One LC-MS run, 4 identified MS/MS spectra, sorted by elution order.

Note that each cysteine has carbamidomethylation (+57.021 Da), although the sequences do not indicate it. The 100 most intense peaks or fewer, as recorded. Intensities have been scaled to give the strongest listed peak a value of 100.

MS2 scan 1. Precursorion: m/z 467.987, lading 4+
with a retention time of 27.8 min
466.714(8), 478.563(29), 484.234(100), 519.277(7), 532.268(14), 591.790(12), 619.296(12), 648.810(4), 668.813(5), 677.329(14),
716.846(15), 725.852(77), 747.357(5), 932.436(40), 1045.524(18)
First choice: SFAIPGNHLGQQSHGYR (0.99)
Ion assignments:
484.234	y13+++
532.268	y4
591.790	y10++
619.296	y5
648.810	y11++
668.813	y12-NH3++
677.329	y12++
716.846	y13-H2O++
725.852	y13++
747.357	y6
932.436	y8
1045.524	y9

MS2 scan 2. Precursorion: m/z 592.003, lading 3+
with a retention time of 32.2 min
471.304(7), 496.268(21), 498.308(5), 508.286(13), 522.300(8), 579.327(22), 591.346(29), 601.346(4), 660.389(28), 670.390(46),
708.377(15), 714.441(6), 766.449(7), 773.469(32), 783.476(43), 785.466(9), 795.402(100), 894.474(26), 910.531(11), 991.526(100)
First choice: ATGKIAQIPVSEAYLGR (0.90)
Ion assignments:
496.268	y9++
508.286	y4
579.327	y5
670.390	b7
708.377	y6
766.449	b8-NH3
783.476	b8
795.402	y7
894.474	y8
991.526	y9

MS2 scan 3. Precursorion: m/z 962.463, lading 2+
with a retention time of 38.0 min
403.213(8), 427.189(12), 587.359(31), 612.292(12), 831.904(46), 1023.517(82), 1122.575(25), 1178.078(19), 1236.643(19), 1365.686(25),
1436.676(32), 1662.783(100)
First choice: NFPEAENVSAYDGLELR (0.90)
Ion assignments:
587.359	y5
831.904	y15++
1023.517	y9
1122.575	y10
1236.643	y11
1365.686	y12
1436.676	y13
1662.783	y15

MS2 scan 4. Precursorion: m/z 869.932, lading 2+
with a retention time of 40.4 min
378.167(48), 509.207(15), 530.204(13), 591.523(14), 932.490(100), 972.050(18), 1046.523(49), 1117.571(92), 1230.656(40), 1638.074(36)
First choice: YVDMIANPEVADVFR (0.90)
Ion assignments:
378.167	b3
509.207	b4
932.490	y8
1046.523	y9
1117.571	y10
1230.656	y11

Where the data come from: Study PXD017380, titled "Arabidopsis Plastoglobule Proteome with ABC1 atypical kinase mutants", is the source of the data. Origin (species): Arabidopsis thaliana. The sample: strain: Col-0; time: 2.5 weeks growth; medium: soil, 16 hour photoperiod. Digested with trypsin. The mass spectrometer used for acquisition was Q Exactive.